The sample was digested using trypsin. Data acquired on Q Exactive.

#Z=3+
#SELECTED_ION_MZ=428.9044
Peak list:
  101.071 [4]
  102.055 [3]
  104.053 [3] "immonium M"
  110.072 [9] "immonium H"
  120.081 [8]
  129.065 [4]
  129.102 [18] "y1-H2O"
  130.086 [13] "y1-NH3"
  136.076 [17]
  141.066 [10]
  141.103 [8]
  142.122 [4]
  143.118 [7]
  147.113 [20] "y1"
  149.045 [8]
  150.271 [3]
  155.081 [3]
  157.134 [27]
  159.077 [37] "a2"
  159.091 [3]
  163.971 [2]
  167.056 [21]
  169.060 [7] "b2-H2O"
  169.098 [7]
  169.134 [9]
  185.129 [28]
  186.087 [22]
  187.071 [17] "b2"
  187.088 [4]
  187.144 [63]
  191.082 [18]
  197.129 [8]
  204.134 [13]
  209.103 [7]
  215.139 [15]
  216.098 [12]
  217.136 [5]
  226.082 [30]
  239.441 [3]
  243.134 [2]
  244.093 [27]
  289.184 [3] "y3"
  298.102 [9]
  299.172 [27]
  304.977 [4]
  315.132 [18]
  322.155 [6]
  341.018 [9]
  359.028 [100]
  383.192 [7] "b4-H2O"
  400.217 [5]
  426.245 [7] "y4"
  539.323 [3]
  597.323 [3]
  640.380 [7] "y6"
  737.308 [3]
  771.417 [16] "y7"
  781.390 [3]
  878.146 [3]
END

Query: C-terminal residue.
K, that is, lysine.

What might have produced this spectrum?
DAITLMTLHAAK
P(correct): 99%
Runners-up: none

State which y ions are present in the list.
y1, y3, y4, y6 and y7.

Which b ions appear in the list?
b2.

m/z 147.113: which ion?
That peak, m/z 147.113, is y1: the last residue (K), charge 1+.